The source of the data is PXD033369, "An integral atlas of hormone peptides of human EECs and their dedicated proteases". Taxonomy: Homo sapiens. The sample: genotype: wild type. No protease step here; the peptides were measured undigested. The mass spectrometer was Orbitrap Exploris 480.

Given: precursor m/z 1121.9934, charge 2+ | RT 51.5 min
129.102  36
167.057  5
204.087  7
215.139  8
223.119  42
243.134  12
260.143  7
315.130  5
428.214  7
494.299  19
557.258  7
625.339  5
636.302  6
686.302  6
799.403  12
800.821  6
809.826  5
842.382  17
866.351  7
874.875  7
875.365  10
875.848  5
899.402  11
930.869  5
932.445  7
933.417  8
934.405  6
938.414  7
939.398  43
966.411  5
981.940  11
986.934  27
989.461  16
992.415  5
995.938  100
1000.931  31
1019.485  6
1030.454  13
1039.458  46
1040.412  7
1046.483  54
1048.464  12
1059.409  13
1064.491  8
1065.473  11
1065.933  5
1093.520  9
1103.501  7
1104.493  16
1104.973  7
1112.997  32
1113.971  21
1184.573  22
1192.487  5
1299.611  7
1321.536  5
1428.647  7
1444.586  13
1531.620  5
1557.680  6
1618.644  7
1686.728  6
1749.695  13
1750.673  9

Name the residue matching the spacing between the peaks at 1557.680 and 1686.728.
A difference of 129.048 is observed; it matches glutamate (E), residue mass 129.043.

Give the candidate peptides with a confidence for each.
LEGQEEEEDNRDSSMKLSF (almost certain)

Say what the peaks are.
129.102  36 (?)
167.057  5 (?)
204.087  7 (?)
215.139  8 (a2)
223.119  42 (?)
243.134  12 (b2)
260.143  7 (int MK)
315.130  5 (int EGQ)
428.214  7 (b4)
494.299  19 (y4)
557.258  7 (b5)
625.339  5 (y5)
636.302  6 (?)
686.302  6 (b6)
799.403  12 (y7)
800.821  6 (b14-H2O(2+))
809.826  5 (b14(2+))
842.382  17 (?)
866.351  7 (b15-H2O(2+))
874.875  7 (?)
875.365  10 (?)
875.848  5 (?)
899.402  11 (?)
930.869  5 (?)
932.445  7 (?)
933.417  8 (?)
934.405  6 (?)
938.414  7 (?)
939.398  43 (b16(2+))
966.411  5 (?)
981.940  11 (?)
986.934  27 (b17-H2O(2+))
989.461  16 (?)
992.415  5 (y17-NH3(2+))
995.938  100 (b17(2+))
1000.931  31 (y17(2+))
1019.485  6 (?)
1030.454  13 (b18-H2O(2+))
1039.458  46 (b18(2+))
1040.412  7 (?)
1046.483  54 (?)
1048.464  12 (?)
1059.409  13 (b9)
1064.491  8 (?)
1065.473  11 (?)
1065.933  5 (?)
1093.520  9 (?)
1103.501  7 (?)
1104.493  16 (?)
1104.973  7 (?)
1112.997  32 (precursor-H2O(2+))
1113.971  21 (?)
1184.573  22 (y10)
1192.487  5 (?)
1299.611  7 (y11)
1321.536  5 (?)
1428.647  7 (y12)
1444.586  13 (b12)
1531.620  5 (b13)
1557.680  6 (y13)
1618.644  7 (b14)
1686.728  6 (y14)
1749.695  13 (b15)
1750.673  9 (?)

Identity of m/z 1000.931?
m/z 1000.931 is due to y17(2+), that is, the last 17 residues (GQEEEEDNRDSSMKLSF), charge 2+.

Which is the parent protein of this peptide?
Chromogranin-A (CHGA, P10645), residues 358 to 376.